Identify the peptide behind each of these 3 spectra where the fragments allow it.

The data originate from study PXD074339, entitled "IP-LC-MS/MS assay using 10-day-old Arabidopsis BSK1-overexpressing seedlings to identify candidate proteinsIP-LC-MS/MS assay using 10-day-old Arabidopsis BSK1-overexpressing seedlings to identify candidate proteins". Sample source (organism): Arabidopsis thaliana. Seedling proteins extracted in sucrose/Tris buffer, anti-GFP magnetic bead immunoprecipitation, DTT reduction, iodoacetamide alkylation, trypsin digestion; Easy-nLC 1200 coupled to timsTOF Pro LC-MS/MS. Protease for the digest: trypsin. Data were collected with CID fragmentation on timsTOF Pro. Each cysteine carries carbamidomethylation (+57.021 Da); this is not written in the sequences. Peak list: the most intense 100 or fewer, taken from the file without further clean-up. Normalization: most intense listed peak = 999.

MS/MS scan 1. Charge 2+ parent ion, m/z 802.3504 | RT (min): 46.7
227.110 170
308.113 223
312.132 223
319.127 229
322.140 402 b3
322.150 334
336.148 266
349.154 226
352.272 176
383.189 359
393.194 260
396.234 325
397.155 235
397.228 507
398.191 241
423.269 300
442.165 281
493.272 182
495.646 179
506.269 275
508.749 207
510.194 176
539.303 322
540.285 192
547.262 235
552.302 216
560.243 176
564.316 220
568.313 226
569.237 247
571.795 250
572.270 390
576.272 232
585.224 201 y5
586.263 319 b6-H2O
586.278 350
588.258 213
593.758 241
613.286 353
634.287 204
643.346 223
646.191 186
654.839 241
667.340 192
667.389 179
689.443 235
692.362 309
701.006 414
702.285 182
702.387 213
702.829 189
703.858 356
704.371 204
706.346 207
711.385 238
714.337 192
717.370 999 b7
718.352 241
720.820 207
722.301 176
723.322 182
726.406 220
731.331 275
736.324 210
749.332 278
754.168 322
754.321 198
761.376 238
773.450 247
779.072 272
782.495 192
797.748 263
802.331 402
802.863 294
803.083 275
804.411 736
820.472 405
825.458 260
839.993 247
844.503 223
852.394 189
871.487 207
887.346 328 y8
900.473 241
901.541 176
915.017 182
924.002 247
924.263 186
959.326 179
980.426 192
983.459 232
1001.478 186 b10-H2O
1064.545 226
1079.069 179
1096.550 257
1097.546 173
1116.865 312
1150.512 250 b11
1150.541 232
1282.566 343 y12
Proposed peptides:
  SAYPGQITSNMFCAG, probability 0.35
  something unlisted, probability 0.65

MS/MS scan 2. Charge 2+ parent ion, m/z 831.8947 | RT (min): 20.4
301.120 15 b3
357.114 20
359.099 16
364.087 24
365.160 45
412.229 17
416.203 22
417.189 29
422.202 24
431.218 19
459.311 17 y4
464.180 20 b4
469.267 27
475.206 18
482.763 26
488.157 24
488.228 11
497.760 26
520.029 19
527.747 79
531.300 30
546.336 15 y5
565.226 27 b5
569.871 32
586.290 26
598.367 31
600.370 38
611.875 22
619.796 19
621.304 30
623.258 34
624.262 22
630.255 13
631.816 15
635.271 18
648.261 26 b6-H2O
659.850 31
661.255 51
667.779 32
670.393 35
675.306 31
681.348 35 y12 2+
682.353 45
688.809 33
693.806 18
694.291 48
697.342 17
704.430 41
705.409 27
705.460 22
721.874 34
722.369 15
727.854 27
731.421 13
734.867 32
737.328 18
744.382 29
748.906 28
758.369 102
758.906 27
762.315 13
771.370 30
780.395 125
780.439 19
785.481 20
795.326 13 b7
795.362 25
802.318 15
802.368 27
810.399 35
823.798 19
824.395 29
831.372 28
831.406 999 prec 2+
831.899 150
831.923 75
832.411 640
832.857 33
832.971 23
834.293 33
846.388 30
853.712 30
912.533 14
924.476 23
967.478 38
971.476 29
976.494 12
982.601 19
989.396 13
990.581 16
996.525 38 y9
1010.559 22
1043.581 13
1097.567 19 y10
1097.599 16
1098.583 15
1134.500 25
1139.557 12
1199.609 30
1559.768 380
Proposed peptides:
  ANDYTTEYSASVKGR picked at isotope +1, probability 0.65
  something unlisted, probability 0.35

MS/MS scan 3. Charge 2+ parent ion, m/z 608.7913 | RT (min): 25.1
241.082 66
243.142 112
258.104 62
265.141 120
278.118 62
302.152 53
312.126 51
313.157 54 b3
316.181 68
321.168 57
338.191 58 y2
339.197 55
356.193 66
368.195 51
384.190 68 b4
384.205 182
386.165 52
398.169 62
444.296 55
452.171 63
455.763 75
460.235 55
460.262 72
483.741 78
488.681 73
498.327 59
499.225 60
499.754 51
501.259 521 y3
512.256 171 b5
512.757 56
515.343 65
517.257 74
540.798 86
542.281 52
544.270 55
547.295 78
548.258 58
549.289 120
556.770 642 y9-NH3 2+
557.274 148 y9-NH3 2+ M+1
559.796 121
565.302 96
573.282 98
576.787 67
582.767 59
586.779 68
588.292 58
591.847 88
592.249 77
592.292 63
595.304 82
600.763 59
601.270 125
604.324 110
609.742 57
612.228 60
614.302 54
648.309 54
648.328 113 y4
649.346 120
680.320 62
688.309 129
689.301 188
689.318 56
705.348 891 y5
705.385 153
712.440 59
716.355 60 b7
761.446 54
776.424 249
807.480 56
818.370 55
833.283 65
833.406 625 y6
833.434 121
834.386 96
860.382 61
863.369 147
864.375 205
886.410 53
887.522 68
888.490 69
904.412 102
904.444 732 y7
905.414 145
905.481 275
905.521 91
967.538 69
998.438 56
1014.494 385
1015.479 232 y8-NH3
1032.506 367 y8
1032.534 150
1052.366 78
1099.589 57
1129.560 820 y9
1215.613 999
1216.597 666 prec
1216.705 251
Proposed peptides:
  SPQAQGFYYR, probability 0.99